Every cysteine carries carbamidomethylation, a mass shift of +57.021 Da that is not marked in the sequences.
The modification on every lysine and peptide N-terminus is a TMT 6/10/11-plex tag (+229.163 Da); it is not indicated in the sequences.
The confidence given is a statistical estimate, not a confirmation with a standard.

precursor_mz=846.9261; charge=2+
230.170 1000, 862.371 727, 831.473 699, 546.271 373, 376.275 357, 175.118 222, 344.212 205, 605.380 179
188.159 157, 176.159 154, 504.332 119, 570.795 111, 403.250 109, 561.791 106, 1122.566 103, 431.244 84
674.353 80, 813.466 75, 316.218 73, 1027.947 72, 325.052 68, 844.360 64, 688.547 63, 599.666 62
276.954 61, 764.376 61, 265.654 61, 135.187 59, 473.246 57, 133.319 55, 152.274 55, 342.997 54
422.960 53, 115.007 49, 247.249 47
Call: NSDGGSDPETQK
Confidence: 99%
Formula: C63[13C]8H115N17[15N]2O28 | Calculated monoisotopic mass: 1691.8368 Da | Intensity explained: 69% | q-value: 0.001 | Observed mass: 1691.838 Da | Stretches of unproven order: G4-D7, P8-E9
Fragment matches:
* 230.170 = cleaved tag
* 316.218 = a1
* 344.212 = b1
* 376.275 = y1
* 403.250 = a2
* 431.244 = b2
* 504.332 = y2
* 546.271 = b3
* 605.380 = y3
* 813.466 = y5-H2O
* 831.473 = y5
* 844.360 = b7-H2O
* 862.371 = b7

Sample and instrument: The origin of the sample is Homo sapiens. The enzyme used for digestion was trypsin. The spectra were recorded on Q Exactive.